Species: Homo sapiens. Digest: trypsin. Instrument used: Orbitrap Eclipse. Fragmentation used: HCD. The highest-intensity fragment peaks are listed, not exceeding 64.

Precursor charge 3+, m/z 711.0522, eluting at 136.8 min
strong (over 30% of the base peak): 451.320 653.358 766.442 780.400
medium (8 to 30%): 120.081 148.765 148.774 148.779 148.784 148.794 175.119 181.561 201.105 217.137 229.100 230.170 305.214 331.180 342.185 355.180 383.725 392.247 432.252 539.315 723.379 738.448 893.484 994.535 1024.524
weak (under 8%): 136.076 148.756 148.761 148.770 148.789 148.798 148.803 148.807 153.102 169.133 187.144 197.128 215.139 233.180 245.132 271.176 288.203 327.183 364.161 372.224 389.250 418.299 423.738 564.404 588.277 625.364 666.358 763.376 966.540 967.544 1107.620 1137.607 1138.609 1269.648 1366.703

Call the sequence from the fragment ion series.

At charge 3+, a precursor m/z of 711.0522 gives a neutral mass of 2130.135 Da.

y ions: C-terminus first, starting mass water plus a proton (19.018):
y1 175.119: +156.101 = R
y2 288.203: +113.084 = L/I
y3 389.250: +101.047 = T
y(n) 666.358: +277.108 = a gap that may be N + Y (this step gives no order)
y(n) 723.379: +57.021 = G
y(n) 780.400: +57.021 = G
y(n) 893.484: +113.084 = L/I
y(n) 1024.524: +131.040 = M
y(n) 1137.607: +113.083 = L/I
Between the last y ion and the whole peptide (MH+): 993.54 = an unresolved gap

b series read N-terminus first; origin at a proton (1.007):
b1 392.247: +391.240 = S with the terminal +304.21
b2 539.315: +147.068 = F
b3 653.358: +114.043 = N
b4 766.442: +113.084 = L/I
b6 994.535: +228.093 = a gap that may be D + L/I, or E + V, or M + P, or N + N (this step gives no order)
b7 1107.620: +113.085 = L/I

Sequence with mass gaps: [TMTpro]-SFNL[gap 228.093]LMLGG[gap 277.108]TLR. Any L could be I.

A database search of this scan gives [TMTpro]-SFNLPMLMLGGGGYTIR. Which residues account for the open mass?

- PM: calculated 228.093, observed 228.093
- GGY: calculated 277.106, observed 277.108
Total: 2130.129 Da calculated, 2130.135 Da from the precursor.

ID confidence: near certain
Peak labels:
120.081 → Imm-F
136.076 → Imm-Y
175.119 → y1
187.144 → internal TI-CO
197.128 → internal TI-H2O
201.105 → internal PM-CO
215.139 → internal TI
217.137 → internal ML-CO
229.100 → internal PM
245.132 → internal ML
271.176 → y2-NH3
288.203 → y2
305.214 → whole tag
342.185 → internal LPM
372.224 → y3-NH3
389.250 → y3
392.247 → b1
539.315 → b2
625.364 → a3
653.358 → b3
666.358 → y6
723.379 → y7
738.448 → a4
763.376 → y8-NH3
766.442 → b4
780.400 → y8
893.484 → y9
966.540 → a6
994.535 → b6
1024.524 → y10
1107.620 → b7
1137.607 → y11